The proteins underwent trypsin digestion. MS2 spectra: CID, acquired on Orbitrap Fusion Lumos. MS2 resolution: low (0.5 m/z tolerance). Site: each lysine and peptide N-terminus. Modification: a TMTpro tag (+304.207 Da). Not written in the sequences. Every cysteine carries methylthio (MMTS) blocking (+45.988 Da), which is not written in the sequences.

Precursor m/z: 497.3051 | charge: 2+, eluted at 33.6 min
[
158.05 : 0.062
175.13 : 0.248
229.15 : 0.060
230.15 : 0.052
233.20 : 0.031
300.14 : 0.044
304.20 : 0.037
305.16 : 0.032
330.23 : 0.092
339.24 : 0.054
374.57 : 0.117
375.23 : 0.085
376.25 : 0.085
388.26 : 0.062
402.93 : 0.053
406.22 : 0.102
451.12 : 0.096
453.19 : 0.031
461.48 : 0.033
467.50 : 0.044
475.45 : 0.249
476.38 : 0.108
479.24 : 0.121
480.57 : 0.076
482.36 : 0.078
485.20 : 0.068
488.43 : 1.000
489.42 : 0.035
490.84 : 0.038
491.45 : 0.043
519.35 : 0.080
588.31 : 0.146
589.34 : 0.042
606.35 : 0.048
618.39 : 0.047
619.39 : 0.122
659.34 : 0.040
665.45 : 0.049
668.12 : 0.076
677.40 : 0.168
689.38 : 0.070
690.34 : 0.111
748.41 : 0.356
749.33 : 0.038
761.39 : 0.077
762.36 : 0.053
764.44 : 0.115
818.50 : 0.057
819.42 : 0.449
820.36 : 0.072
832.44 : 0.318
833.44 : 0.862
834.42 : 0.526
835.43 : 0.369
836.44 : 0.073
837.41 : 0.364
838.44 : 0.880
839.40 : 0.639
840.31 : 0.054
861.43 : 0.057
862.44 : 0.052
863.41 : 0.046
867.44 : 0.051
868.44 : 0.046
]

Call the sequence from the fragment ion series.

Precursor (2+) at m/z 497.3051: neutral mass 992.596 Da.

We read the b series from the N-terminus, starting from a proton (1.007):
b1 406.22: +405.21 = T with the terminal +304.21
b2 519.35: +113.13 = L/I
b3 606.35: +87.00 = S
b4 677.40: +71.05 = A
b5 748.41: +71.01 = A
b6 819.42: +71.01 = A
Remainder from the last b ion to MH+ minus water: 156.17 = R

The matched peptide reads TLSAAAR and has a calculated mass of 992.594 Da. Telling L from I takes more than these masses.

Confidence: 99%
Fragment ions:
* 175.13 = y1
* 388.26 = y4
* 406.22 = b1
* 519.35 = b2
* 606.35 = b3
* 677.40 = b4
* 748.41 = b5
* 819.42 = b6
* 158.05 = y1-NH3
* 300.14 = y3-NH3
* 659.34 = b4-H2O
* 588.31 = y6 or b3-H2O
* 488.43 = p-H2O++
* 749.33 = b5 isotope
* 820.36 = b6 isotope